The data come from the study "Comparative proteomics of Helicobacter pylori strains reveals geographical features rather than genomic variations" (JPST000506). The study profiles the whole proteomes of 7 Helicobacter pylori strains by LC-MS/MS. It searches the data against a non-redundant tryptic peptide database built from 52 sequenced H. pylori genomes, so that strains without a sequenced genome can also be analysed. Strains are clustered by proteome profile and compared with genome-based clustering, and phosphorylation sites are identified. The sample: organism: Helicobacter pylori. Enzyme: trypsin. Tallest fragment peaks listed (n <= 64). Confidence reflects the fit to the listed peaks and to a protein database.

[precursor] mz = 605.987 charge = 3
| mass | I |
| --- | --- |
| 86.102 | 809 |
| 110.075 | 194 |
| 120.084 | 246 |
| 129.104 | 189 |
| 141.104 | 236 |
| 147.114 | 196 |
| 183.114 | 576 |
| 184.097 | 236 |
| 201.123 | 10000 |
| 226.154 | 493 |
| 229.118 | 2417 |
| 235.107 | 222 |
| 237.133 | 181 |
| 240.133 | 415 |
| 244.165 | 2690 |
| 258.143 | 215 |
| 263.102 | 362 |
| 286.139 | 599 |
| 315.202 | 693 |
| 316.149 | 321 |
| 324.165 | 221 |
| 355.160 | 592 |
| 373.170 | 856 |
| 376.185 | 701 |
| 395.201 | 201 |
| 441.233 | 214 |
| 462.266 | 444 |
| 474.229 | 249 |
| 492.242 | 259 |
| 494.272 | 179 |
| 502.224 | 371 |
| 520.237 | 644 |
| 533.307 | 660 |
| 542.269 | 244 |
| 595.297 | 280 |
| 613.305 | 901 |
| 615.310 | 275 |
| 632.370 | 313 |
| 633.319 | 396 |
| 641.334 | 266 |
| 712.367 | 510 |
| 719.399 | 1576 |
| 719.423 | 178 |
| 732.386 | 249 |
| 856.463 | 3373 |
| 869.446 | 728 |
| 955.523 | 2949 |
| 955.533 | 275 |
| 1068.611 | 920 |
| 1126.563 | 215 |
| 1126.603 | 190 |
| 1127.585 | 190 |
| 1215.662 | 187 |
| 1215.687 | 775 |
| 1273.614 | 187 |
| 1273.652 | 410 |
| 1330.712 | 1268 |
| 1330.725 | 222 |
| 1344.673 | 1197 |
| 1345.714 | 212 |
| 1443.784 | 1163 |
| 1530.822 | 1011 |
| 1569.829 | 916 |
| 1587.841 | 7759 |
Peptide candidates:
  DLGSLDFIVHSVAFAPK	confident, 99%
Calculated monoisotopic mass: 1814.9567 Da; Bond coverage: 15 of 16; Stretches of unproven order: D1-L2
Fragment annotation: [(120.084, "immonium F"), (147.114, "y1"), (201.123, "a2"), (226.154, "y2-H2O"), (229.118, "b2"), (235.107, "internal DF-CO"), (237.133, "internal VH"), (244.165, "y2"), (258.143, "a3"), (263.102, "internal DF"), (286.139, "b3"), (315.202, "y3"), (316.149, "internal SLD"), (324.165, "internal VHS"), (355.160, "b4-H2O"), (373.170, "b4"), (376.185, "internal LDF"), (395.201, "internal HSVA"), (462.266, "y4"), (533.307, "y5"), (632.370, "y6"), (633.319, "b12-H2O(2+)"), (719.399, "y7"), (856.463, "y8"), (955.533, "y9"), (1068.611, "y10"), (1215.687, "y11"), (1330.712, "y12"), (1443.784, "y13"), (1530.822, "y14"), (1569.829, "y15-H2O"), (1587.841, "y15")]